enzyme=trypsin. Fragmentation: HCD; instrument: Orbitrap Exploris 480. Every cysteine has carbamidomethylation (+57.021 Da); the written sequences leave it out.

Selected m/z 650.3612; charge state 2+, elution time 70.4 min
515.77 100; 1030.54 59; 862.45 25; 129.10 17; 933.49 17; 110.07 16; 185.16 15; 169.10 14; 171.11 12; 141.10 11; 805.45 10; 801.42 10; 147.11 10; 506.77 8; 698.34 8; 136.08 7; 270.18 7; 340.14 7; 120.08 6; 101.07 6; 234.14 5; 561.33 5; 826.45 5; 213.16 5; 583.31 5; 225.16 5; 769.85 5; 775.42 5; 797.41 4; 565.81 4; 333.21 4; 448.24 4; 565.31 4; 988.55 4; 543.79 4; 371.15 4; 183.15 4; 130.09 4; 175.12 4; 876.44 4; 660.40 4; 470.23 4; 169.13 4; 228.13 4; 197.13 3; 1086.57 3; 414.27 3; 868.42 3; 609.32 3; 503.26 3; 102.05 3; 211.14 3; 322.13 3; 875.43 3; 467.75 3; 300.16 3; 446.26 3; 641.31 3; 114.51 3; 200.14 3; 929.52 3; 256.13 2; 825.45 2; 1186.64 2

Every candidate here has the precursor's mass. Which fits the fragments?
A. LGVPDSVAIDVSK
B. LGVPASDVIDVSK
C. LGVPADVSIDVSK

B, that is, LGVPASDVIDVSK. b and y ions with a match: 12 for A, 15 for B and 13 for C.

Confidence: confident
Identified fragments: y1-18 = 129.10 | y1-17 = 130.09 | internal PA-28 = 141.10 | y1 = 147.11 | internal PA = 169.10 | internal VP-28 = 169.13 | b2 = 171.11 | internal VI-28 = 185.16 | internal VP = 197.13 | internal VI = 213.16 | y2 = 234.14 | internal PAS = 256.13 | b3 = 270.18 | y3 = 333.21 | internal PASD = 371.15 | y4 = 448.24 | internal PASDV = 470.23 | y10-18^2 = 506.77 | y10^2 = 515.77 | y5 = 561.33 | y11^2 = 565.31 | y11^2 iso1 = 565.81 | y6 = 660.40 | y7 = 775.42 | y8 = 862.45 | y9 = 933.49 | y10 = 1030.54 | y12 = 1186.64